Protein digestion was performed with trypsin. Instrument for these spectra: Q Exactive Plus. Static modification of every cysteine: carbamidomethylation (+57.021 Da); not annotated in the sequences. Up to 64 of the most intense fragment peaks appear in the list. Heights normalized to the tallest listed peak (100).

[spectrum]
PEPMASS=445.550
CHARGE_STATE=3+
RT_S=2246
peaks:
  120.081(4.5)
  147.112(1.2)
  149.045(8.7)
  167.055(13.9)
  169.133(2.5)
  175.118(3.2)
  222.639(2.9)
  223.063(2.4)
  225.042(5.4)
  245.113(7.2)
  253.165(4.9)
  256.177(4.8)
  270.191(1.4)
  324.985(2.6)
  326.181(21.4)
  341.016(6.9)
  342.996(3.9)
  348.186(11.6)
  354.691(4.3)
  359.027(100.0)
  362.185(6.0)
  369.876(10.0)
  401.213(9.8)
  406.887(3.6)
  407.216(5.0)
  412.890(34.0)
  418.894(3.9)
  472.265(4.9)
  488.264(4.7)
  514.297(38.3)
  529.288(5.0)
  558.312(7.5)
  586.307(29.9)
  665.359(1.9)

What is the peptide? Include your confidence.
RVS[Phospho]FGGHLRPE, confident, 99%

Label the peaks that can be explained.
120.081: b2-NH3++; 245.113: y2; 256.177: b2; 270.191: int LR; 326.181: y5++; 354.691: y6++; 362.185: b7-H3PO4++; 401.213: y3; 412.890: p-H3PO4+++; 472.265: b4-H3PO4; 514.297: y4; 529.288: b5-H3PO4; 586.307: b6-H3PO4

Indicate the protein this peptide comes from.
Proliferation marker protein Ki-67 (MKI67, P46013), residues 505 to 515.